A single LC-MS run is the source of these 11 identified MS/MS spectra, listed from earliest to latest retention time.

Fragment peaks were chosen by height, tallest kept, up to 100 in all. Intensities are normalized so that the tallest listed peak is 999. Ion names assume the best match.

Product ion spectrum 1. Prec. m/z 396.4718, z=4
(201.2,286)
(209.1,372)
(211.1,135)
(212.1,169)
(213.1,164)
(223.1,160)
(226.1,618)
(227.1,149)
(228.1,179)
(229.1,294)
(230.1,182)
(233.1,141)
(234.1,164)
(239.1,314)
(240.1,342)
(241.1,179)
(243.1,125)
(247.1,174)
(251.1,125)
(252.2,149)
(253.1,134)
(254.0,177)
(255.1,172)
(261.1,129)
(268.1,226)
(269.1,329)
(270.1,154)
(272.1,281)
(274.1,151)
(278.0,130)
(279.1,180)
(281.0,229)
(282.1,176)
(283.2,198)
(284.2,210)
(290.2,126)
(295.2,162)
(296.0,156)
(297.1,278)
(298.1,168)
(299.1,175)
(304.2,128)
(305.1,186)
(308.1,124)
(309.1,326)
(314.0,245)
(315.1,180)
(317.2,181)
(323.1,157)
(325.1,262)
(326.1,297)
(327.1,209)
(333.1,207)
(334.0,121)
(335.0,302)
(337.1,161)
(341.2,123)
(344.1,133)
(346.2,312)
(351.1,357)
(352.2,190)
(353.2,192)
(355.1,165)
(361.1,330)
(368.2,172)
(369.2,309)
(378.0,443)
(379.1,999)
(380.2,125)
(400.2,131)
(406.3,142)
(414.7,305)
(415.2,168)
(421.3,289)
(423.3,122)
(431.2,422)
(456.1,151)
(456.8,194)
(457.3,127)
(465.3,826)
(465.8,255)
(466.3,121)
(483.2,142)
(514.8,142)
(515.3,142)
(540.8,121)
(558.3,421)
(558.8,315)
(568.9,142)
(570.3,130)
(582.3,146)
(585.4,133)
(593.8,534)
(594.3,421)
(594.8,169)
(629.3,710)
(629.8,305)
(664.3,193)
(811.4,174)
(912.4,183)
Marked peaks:
465.3,y8(2+)
629.3,y12(2+)
593.8,y11(2+)
378.0,b8(2+)
558.3,y10(2+)
414.7,y7(2+)
326.1,b3
229.1,b2
272.1,y2
514.8,y9(2+) or b11(2+)
400.2,y3
Best match: LDPAASVTGSKRQPR (highly likely)
Explained intensity: 19%
Protein match: Proliferation marker protein Ki-67 (MKI67, P46013)
Species: Homo sapiens

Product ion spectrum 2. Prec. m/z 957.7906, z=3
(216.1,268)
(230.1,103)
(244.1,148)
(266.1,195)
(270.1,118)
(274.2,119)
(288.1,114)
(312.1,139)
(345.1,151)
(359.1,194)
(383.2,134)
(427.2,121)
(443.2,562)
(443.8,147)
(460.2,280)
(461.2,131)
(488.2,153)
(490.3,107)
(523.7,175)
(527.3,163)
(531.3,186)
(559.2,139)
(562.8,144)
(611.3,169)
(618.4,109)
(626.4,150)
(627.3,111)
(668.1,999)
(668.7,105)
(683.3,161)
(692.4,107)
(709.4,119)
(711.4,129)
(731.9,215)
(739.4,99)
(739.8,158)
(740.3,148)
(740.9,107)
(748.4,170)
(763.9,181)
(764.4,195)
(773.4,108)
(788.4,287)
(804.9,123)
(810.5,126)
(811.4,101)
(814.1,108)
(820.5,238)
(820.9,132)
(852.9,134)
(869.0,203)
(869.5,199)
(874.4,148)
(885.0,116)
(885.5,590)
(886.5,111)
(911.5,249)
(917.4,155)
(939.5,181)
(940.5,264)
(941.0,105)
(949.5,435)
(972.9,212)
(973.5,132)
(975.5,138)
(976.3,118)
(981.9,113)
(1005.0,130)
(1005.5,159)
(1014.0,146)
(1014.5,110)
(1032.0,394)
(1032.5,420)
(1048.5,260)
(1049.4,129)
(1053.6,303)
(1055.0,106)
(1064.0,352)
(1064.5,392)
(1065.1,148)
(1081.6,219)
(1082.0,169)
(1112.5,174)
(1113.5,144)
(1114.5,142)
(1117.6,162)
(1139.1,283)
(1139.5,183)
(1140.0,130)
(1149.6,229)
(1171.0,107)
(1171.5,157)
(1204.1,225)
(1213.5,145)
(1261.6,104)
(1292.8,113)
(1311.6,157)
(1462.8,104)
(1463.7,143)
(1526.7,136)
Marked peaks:
949.5,y18(2+)
1064.0,y20(2+)
820.5,y16(2+)
531.3,b5
763.9,y15(2+)
1112.5,y10
626.4,y6
874.4,y8
1213.5,y11
312.1,y2
975.5,y9
1526.7,y15
383.2,y3
270.1,b3-H2O or y5(2+)
885.0,y17(2+)
288.1,b3
1292.8,y24(2+)
773.4,y7
1171.0,y22(2+)
Best match: SVTNEDVTQEELGGAKTHTTM[Oxidation]SGVAHR (almost certain)
Explained intensity: 17%
Protein match: Propionyl-CoA carboxylase beta chain, mitochondrial (PCCB, P05166)
Species: Homo sapiens

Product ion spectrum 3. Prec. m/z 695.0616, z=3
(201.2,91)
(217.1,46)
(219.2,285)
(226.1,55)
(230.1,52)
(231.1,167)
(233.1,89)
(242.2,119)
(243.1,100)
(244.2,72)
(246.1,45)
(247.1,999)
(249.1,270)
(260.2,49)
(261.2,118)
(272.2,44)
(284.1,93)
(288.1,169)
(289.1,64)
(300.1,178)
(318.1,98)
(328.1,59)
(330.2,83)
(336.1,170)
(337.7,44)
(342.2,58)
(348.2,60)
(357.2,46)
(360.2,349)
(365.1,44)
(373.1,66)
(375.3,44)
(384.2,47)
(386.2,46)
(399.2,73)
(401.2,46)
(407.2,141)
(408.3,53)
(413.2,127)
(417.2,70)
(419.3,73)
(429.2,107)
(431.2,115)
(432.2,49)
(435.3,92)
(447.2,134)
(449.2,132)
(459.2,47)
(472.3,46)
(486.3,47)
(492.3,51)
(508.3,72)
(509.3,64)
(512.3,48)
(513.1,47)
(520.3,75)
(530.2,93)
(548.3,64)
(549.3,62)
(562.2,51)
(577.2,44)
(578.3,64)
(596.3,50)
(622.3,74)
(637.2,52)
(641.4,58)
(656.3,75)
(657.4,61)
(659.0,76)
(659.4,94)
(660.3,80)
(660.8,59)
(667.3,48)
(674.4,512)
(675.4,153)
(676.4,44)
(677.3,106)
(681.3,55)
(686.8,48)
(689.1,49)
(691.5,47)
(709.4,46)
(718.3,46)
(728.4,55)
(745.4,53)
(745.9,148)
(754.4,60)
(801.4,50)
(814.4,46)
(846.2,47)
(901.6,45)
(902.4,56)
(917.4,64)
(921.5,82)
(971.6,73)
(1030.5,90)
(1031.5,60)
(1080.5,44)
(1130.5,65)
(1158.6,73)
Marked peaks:
674.4,y6
675.4,y6 13C
407.2,b7(2+)
242.2,b2
1030.5,y9
921.5,y16(2+)
520.3,y4
1158.6,y10
373.1,y3
1031.5,y9 13C
901.6,y8
577.2,y5
272.2,y2
Best match: LKNQVTQLKEQVPGFTPR (highly likely)
Explained intensity: 16%
Protein match: C-1-tetrahydrofolate synthase, cytoplasmic (MTHFD1, P11586)
Species: Homo sapiens

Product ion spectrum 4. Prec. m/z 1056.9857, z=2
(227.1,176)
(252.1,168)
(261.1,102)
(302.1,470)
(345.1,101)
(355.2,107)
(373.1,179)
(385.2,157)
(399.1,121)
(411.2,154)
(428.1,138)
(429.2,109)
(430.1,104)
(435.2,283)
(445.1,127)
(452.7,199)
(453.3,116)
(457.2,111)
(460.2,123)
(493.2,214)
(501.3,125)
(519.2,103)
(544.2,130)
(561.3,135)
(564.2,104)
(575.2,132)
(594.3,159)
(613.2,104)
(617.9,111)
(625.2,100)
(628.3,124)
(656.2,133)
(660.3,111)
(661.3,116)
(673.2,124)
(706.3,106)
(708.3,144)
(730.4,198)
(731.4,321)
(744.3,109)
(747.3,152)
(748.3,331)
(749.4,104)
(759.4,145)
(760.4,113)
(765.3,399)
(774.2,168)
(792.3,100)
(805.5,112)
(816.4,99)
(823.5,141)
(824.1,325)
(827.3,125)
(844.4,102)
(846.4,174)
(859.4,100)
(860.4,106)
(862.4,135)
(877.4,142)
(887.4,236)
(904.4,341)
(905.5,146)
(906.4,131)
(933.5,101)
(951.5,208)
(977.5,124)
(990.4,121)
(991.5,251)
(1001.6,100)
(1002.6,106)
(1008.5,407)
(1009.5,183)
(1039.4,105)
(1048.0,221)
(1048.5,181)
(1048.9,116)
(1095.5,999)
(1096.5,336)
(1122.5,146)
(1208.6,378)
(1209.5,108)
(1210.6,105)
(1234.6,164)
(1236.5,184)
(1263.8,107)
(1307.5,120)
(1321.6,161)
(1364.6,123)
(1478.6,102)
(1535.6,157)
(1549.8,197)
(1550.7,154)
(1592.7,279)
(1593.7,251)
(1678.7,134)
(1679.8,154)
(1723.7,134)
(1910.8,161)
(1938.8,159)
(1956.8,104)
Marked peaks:
302.1,b3
904.4,y7
748.3,y6
435.2,y3
1592.7,y16-NH3
991.5,y20(2+)
1593.7,y16-NH3 13C
887.4,y7-NH3
1048.0,precursor-H2O(2+)
730.4,y6-H2O
1549.8,b17
1236.5,y10-NH3
373.1,b4
1938.8,b20
1550.7,b17 13C
1679.8,b18 13C
905.5,y7 13C
561.3,b6
1678.7,b18
1723.7,y17-NH3
1364.6,y12-NH3
1307.5,y11-NH3
805.5,y16(2+)
660.3,y5-NH3
355.2,b4-H2O
860.4,b11
564.2,y4
749.4,y6 13C
345.1,a4
Best match: MGLAMGGGGGASFDRAIEMER (almost certain)
Explained intensity: 32%
Protein match: Heterogeneous nuclear ribonucleoprotein M (HNRNPM, P52272)
Species: Homo sapiens

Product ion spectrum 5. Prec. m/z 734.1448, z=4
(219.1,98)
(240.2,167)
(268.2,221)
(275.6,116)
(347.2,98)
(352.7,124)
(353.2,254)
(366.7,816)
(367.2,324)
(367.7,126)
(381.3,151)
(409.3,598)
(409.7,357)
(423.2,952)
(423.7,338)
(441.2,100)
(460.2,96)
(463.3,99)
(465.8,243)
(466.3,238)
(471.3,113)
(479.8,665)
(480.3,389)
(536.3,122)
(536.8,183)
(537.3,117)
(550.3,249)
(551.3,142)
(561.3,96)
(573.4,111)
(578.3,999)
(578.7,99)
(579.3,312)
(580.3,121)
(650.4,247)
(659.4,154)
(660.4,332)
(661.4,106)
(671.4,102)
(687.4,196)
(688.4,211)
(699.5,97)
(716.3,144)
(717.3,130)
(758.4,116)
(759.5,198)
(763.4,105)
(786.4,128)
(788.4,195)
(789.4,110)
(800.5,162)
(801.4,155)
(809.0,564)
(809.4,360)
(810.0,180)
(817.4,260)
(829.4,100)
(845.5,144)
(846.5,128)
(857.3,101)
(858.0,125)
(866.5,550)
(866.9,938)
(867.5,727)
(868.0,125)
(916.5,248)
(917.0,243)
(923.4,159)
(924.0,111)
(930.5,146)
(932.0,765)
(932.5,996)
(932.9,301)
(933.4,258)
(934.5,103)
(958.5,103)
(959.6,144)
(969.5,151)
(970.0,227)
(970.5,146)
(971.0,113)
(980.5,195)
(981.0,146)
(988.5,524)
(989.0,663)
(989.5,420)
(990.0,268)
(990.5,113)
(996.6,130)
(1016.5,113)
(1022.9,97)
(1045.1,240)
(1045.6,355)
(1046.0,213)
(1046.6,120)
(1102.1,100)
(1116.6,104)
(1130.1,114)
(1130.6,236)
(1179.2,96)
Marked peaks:
578.3,b5
423.2,b8(2+) or b4-H2O
866.9,y15(2+)
366.7,b7(2+)
932.0,y16(2+)
479.8,b9(2+)
989.0,y17(2+)
809.0,y14(2+)
660.4,y6
1045.1,y18(2+)
788.4,y7
659.4,b12(2+) or y17(3+)
969.5,b17(2+)
845.5,b8
996.6,y9
536.3,b10(2+)
758.4,y13(2+)
1130.1,y20(2+)
573.4,y5
789.4,y7 13C
661.4,y6 13C
958.5,b9
441.2,b4
347.2,y3
561.3,b5-NH3
460.2,y4
Best match: AVRNHPGLLLMDTTFRDAHQSLLATR (almost certain)
Explained intensity: 36%
Protein match: Pyruvate carboxylase, mitochondrial (PC, P11498)
Species: Homo sapiens

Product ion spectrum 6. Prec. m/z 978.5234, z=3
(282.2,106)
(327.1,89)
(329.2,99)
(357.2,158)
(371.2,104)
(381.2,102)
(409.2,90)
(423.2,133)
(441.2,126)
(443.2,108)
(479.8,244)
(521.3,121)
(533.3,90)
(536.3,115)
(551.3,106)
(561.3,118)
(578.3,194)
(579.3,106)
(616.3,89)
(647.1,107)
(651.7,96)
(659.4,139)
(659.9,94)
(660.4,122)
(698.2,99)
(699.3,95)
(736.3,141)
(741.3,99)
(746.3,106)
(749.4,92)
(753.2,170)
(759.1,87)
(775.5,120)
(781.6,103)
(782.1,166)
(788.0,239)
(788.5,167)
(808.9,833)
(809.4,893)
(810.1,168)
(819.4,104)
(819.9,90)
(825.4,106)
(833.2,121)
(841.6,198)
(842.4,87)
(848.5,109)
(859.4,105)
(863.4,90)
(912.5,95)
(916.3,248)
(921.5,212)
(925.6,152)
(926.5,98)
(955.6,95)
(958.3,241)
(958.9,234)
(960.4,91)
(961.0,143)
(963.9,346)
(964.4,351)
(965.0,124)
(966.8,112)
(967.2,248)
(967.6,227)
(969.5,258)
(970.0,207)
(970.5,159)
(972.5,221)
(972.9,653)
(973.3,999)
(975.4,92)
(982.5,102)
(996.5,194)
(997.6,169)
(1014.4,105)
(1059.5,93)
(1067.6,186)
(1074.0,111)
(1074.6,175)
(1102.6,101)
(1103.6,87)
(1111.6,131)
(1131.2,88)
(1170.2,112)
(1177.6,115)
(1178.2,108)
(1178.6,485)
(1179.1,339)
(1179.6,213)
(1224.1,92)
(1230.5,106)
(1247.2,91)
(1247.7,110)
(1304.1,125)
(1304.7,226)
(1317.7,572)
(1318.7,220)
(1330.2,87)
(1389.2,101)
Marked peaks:
808.9,y14(2+)
972.9,precursor-H2O(3+)
1317.7,b12
1178.6,y21(2+)
969.5,b17(2+)
1318.7,b12 13C
996.5,y9
578.3,b5
788.5,y7
925.6,y8
659.4,b12(2+) or y17(3+)
423.2,b4-H2O or b8(2+)
1111.6,y10
441.2,b4
1304.1,y23(2+)
561.3,b5-NH3
926.5,y8 13C
1247.2,y22(2+)
327.1,b3
Best match: AVRNHPGLLLMDTTFRDAHQSLLATR (almost certain)
Explained intensity: 27%
Protein match: Pyruvate carboxylase, mitochondrial (PC, P11498)
Species: Homo sapiens

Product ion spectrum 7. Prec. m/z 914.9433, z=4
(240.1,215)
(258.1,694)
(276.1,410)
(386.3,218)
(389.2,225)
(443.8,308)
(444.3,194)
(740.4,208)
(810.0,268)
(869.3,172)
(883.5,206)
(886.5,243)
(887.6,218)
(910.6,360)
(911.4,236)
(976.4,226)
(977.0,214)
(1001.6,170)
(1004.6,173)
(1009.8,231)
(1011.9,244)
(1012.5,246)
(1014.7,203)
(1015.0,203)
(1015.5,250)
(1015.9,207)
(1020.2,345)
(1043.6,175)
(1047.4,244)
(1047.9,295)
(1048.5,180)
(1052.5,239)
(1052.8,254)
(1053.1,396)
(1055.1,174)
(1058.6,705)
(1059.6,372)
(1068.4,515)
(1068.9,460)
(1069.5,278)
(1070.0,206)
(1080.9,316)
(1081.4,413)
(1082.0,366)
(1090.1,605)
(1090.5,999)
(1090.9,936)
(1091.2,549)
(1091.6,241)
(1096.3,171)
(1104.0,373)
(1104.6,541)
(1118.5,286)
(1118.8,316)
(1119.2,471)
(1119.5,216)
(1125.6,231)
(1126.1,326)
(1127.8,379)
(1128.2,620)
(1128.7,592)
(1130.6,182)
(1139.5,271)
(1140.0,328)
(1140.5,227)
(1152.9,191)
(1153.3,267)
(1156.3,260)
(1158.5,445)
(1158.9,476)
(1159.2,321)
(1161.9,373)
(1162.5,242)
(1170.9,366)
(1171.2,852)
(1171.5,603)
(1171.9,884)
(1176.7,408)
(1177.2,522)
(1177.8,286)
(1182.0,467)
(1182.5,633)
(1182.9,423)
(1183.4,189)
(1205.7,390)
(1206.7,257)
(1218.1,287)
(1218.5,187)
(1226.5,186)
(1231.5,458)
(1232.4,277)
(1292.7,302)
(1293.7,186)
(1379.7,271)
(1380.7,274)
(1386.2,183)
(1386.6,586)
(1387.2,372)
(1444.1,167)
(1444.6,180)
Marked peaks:
1171.2,b31(3+)
1058.6,y9
1068.4,b18(2+)
1182.0,y31(3+)
1231.5,b10
1158.5,y30(3+)
276.1,y2
1205.7,y10
1104.0,b19(2+)
1059.6,y9 13C
910.6,precursor-H2O(4+)
1140.0,b20(2+)
1292.7,y11
1232.4,b10 13C
1380.7,y12 13C
1379.7,y12
1206.7,y10 13C
886.5,y7
389.2,y3
386.3,y6(2+)
977.0,y18(2+)
1015.0,b27(3+)
1293.7,y11 13C
1226.5,b22(2+)
1386.2,b25(2+)
1130.6,b20-H2O(2+)
1001.6,y8
1444.1,b26(2+)
Best match: IAWDDEETRDGFRLSSQEAASSFGDDRLLIEK (almost certain)
Explained intensity: 27%
Protein match: Propionyl-CoA carboxylase alpha chain, mitochondrial (PCCA, P05165)
Species: Homo sapiens

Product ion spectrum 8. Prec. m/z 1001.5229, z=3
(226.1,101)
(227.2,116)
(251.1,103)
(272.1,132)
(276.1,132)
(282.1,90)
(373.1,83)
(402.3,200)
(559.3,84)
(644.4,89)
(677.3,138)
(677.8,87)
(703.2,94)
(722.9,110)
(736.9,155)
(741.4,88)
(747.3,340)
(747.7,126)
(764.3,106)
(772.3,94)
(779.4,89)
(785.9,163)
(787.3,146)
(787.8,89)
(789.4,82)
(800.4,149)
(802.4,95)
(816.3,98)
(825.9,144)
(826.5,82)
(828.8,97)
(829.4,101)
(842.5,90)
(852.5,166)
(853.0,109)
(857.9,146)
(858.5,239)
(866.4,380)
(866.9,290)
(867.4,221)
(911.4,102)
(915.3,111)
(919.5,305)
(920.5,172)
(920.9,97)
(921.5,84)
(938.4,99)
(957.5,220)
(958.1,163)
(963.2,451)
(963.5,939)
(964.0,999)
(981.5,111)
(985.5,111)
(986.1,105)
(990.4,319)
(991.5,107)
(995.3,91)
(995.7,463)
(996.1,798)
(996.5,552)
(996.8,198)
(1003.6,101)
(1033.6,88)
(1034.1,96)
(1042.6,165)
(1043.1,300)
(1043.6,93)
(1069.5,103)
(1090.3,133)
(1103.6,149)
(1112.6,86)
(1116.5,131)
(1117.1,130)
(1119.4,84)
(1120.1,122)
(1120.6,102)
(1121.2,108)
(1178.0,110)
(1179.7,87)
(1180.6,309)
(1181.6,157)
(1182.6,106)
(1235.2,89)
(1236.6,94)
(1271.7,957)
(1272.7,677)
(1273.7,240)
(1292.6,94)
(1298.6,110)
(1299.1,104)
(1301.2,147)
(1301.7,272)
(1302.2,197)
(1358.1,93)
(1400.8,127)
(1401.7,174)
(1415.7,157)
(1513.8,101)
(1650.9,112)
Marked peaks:
1271.7,y11
963.5,y23(3+)
1272.7,y11 13C
995.7,precursor-H2O(3+)
866.4,b13(2+)
747.3,y18(3+) or b6-NH3
990.4,y8
1180.6,b19(2+)
919.5,y7
402.3,y3
1103.6,y9
1301.2,b21(2+)
825.9,y14(2+)
1400.8,y12
1120.1,y18(2+)
1650.9,y14
985.5,y16(2+)
991.5,y8 13C
764.3,b6
1513.8,y13
226.1,b2-H2O
802.4,b12(2+)
1236.6,b20(2+)
772.3,y6
644.4,y5
373.1,b3-H2O
Best match: DKFEEDRIYRHLEPALAFQLELNR (almost certain)
Explained intensity: 36%
Protein match: Acetyl-CoA carboxylase 1 (ACACA, Q13085)
Species: Homo sapiens

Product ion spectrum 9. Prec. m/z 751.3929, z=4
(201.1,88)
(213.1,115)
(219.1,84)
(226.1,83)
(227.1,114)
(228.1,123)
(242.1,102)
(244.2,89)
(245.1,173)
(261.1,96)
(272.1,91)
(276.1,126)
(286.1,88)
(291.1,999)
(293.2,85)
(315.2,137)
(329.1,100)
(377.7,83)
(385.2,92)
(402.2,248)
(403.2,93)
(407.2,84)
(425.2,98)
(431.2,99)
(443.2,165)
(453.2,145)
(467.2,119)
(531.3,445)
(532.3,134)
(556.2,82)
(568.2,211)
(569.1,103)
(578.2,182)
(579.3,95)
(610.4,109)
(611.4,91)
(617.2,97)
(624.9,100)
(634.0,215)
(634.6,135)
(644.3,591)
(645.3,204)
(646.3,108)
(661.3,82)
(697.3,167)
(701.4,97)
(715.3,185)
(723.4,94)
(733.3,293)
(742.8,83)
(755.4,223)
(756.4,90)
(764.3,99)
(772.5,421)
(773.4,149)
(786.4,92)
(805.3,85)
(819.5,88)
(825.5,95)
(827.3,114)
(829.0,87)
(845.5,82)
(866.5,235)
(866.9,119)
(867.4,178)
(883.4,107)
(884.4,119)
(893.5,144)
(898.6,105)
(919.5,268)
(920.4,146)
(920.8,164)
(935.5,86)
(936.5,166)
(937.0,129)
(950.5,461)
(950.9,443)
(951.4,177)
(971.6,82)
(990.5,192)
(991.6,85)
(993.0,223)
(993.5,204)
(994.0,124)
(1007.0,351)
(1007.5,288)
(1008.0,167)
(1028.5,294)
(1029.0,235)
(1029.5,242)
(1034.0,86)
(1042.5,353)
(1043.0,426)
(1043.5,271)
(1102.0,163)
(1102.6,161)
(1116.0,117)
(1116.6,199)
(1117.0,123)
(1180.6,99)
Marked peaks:
644.3,y5
950.5,b15(2+)
531.3,y4
772.5,y6
1042.5,b17(2+) or y17(2+)
1007.0,b16(2+)
919.5,y7
402.2,y3
866.5,b13(2+)
755.4,y6-NH3
645.3,y5 13C
990.5,y8
773.4,y6 13C
532.3,y4 13C
1116.0,b18(2+)
227.1,b2-NH3
764.3,b6
403.2,y3 13C
385.2,y3-NH3
272.1,y2-NH3
756.4,y6-NH3 13C
244.2,b2
991.6,y8 13C
226.1,b2-H2O
Best match: DKFEEDRIYRHLEPALAFQLELNR (almost certain)
Explained intensity: 31%
Protein match: Acetyl-CoA carboxylase 1 (ACACA, Q13085)
Species: Homo sapiens

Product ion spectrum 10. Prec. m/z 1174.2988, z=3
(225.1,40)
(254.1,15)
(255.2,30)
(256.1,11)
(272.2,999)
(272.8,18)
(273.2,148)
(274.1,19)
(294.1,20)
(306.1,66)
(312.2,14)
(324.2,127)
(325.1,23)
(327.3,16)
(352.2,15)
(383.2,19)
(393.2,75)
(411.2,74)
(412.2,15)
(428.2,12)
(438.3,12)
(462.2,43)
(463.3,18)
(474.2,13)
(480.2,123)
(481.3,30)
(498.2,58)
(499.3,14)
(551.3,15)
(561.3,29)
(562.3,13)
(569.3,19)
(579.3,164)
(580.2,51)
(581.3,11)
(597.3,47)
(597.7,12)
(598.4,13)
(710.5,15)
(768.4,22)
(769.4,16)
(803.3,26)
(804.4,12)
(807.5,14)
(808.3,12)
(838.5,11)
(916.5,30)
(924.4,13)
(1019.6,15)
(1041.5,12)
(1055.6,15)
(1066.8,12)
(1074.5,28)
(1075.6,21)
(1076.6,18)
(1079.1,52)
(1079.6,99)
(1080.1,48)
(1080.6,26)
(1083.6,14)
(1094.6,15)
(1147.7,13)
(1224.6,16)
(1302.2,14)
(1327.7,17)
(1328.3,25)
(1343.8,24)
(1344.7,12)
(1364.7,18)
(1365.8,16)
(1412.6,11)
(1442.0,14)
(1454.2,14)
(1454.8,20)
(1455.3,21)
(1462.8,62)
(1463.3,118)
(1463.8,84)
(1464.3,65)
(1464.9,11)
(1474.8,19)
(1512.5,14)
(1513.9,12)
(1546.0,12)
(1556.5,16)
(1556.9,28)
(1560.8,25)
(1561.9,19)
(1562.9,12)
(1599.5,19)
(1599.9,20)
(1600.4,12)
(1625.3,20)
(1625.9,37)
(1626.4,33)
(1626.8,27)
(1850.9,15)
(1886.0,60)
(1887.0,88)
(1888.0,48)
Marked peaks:
272.2,y2
579.3,b6-H2O
324.2,b3
480.2,b5-H2O
393.2,b4-H2O
411.2,b4
306.1,b3-H2O
1462.8,y25(2+)
498.2,b5
1079.1,y18(2+)
580.2,b6-H2O 13C
597.3,b6
1625.9,b29(2+)
255.2,y2-NH3
481.3,b5-H2O 13C
916.5,y15(2+)
561.3,b11(2+)
1074.5,y9
1556.9,b15-H2O
1075.6,y9 13C
412.2,b4 13C
499.3,b5 13C
Best match: SVHSSVPLLNSKDPIDRIIEFVPTKTPYDPR (highly likely)
Explained intensity: 53%
Protein match: Acetyl-CoA carboxylase 1 (ACACA, Q13085)
Species: Homo sapiens

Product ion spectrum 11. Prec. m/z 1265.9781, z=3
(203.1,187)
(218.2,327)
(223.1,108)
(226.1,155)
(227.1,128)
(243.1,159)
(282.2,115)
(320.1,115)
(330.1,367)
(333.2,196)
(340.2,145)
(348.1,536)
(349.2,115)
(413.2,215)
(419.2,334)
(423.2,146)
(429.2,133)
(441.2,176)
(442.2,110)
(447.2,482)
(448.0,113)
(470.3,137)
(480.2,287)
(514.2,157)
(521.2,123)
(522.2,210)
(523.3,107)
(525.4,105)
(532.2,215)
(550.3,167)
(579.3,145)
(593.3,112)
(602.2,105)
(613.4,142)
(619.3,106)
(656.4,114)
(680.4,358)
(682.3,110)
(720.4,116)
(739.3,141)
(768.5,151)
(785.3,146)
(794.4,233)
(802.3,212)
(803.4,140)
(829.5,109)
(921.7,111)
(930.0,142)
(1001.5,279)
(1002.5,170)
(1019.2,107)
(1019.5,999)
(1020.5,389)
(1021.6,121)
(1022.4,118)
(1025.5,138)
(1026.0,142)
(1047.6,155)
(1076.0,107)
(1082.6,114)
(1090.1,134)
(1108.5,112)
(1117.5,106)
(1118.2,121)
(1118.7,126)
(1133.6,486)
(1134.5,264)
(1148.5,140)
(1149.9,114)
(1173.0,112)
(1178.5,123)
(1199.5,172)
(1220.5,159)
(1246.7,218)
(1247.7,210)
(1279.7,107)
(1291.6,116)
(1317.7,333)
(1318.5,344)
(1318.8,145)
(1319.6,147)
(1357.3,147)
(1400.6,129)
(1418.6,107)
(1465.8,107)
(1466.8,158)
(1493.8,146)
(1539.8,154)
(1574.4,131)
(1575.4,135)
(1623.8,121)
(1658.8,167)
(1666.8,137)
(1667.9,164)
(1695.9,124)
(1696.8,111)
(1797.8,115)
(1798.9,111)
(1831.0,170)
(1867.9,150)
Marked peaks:
1019.5,y9
1133.6,y10
1020.5,y9 13C
680.4,y6
1317.7,y12
218.2,y2
480.2,y4
1134.5,y10 13C
794.4,y7
1246.7,y11
532.2,b5-H2O
1247.7,y11 13C
522.2,a5
333.2,y3
203.1,b2
1658.8,y15 or b31(2+)
550.3,b5
1667.9,a15
1867.9,b17
1357.3,y25(2+)
579.3,y5
930.0,y17(2+)
1574.4,y29(2+)
1695.9,b15
1623.8,y30(2+)
720.4,b7
282.2,b3-H2O
1696.8,b15 13C
682.3,y19(3+)
Best match: TTPSYVAFTDTERLIGDAAKNQVALNPQNTVFDAK (almost certain)
Explained intensity: 38%
Protein match: Heat shock 70 kDa protein 1A (HSPA1A, P0DMV8)
Species: Homo sapiens

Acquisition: The sample originates from Homo sapiens. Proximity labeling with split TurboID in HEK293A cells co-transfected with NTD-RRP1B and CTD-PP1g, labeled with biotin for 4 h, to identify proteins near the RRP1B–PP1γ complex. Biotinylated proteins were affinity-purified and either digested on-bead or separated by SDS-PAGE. The enzyme used for digestion was trypsin. Recorded with HCD fragmentation (instrument: LTQ Orbitrap). Fragment masses are of low resolution, good to about 0.5 m/z.